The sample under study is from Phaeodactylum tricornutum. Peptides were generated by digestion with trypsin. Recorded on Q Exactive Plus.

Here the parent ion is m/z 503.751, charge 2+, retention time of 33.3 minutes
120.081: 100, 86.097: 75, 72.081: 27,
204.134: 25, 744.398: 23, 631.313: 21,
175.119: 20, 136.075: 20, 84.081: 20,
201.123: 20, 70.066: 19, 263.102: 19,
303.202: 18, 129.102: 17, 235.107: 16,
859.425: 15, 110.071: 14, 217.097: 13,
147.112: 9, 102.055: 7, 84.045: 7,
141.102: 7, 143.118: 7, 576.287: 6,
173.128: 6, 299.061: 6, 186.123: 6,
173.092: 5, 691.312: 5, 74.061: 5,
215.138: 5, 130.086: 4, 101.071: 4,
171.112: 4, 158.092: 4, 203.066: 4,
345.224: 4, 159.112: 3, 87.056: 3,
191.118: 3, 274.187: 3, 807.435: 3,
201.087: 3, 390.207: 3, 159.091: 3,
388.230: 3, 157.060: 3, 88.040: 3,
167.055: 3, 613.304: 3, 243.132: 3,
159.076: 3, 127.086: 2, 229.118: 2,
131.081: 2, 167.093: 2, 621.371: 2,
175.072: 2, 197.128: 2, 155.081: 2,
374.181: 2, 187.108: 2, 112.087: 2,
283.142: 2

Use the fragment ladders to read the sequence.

Given a precursor m/z of 503.751 and a charge of 2+, the neutral mass equals 1005.487 Da.

y ladder (C-terminus first), start = water + proton (19.018):
y1 175.119: +156.101 = R
y2 274.187: +99.068 = V
y3 388.230: +114.043 = N
y5 631.313: +243.083 = possibly D + Q, or E + N, or G + W (order not shown)
y6 744.398: +113.085 = L/I
y7 859.425: +115.027 = D
MH+ minus the last y ion: 147.07 = F

Putting the steps together: FDL<gap 243.083>NVR. This is not a full sequence. Any L could be I.

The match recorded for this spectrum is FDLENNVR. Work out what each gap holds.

EN weighs 243.086, for the gap of 243.083.
Total: 1005.488 Da calculated, 1005.487 Da from the precursor.

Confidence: 0.99
Fragment matches:
immonium V: 72.081
immonium E-18: 84.045
immonium L/I: 86.097
immonium N: 87.056
immonium D: 88.040
immonium E: 102.055
immonium R-17: 112.087
immonium F: 120.081
y(1)-17: 158.092
y(1): 175.119
internal-DL-28: 201.123
internal-LE-28: 215.138
internal-DL: 229.118
a(2): 235.107
internal-LE: 243.132
b(2): 263.102
y(2): 274.187
y(3): 388.230
y(5)-18: 613.304
y(5): 631.313
y(6): 744.398
y(7): 859.425